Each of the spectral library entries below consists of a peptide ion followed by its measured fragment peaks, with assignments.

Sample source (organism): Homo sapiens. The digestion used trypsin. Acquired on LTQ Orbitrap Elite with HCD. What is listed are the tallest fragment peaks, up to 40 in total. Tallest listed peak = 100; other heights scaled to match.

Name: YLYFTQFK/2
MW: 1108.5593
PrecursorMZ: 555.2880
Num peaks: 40
120.08 9 immonium F
129.10 5 y1-H2O
130.09 3 y1-NH3
136.08 100 immonium Y
147.11 3 y1
173.13 3
175.12 4
212.10 2 int. TQ-H2O
230.11 6 int. TQ
249.16 48 a2
249.19 2
277.15 11 b2
283.14 8 int. YF-CO
294.18 11 y2
311.14 6 int. YF
321.16 2
359.17 3 int. FTQ-H2O
377.18 5 int. FTQ
393.22 5
394.17 2
404.23 4 y3-H2O
405.21 6 y3-NH3
412.19 2 int. YFT
422.24 4 y3
429.21 2
496.25 2
506.31 4
522.22 3
523.29 14 y4
524.28 3
525.27 2 int. LYFT
540.24 2 int. YFTQ
617.33 2
634.37 5
670.36 14 y5
745.40 5
815.41 2 y6-H2O
833.42 27 y6
873.46 2
946.50 5 y7
Certainty: secure, 99%

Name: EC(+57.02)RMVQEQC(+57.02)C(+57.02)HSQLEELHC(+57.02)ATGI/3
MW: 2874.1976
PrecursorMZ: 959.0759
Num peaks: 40
133.04 32 immonium C(cam)
138.05 58
159.09 23
168.07 19
204.09 35
232.08 19 int. C(+57.02)A
521.24 19 y5
658.29 34 y6
676.29 19 b5
760.29 22
776.33 21
785.66 41
791.34 32
803.31 26 b12++
808.67 27
829.68 38
832.35 17
833.33 18
839.01 53
858.34 22 b13-H2O++
862.68 30
867.33 38 b13++
890.37 24
897.04 18
910.38 19
915.37 33 b7-H2O
923.88 34 b14++
933.39 32 b7
947.39 20
953.06 19 prec-H2O+++
953.41 43 prec-NH3+++
988.39 59 b15++
1044.41 35 b8-NH3
1052.92 100 b16++
1061.46 19 b8
1095.47 21
1100.94 22 b17-NH3++
1109.47 82 b17++
1178.00 27 b18++
1381.50 18 b10
Certainty: secure, 99%

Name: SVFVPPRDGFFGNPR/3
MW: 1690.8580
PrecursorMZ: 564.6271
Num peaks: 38
120.08 77 immonium F
129.10 5
136.08 9
147.11 4
159.10 5
159.11 100 a2
175.12 9 y1
187.11 36 b2
219.15 22 int. VF-CO
221.54 3
230.11 4
247.14 5 int. VF
255.14 8 y2-NH3
272.17 4 y2
289.15 3
334.18 17 b3
351.21 7 int. PPR
369.22 7
420.55 6
420.88 13
466.24 11 int. PPRD
511.35 4
518.77 5
519.26 14
533.27 5 y9++
581.78 7
621.31 6 y11-H2O++
621.81 29 y11-NH3++
630.19 6
630.32 100 y11++
679.85 23 y12++
684.35 4
712.37 11
753.38 88 y13++
794.39 39 y7
863.41 8
909.42 13 y8
910.41 8
Certainty: secure, 99%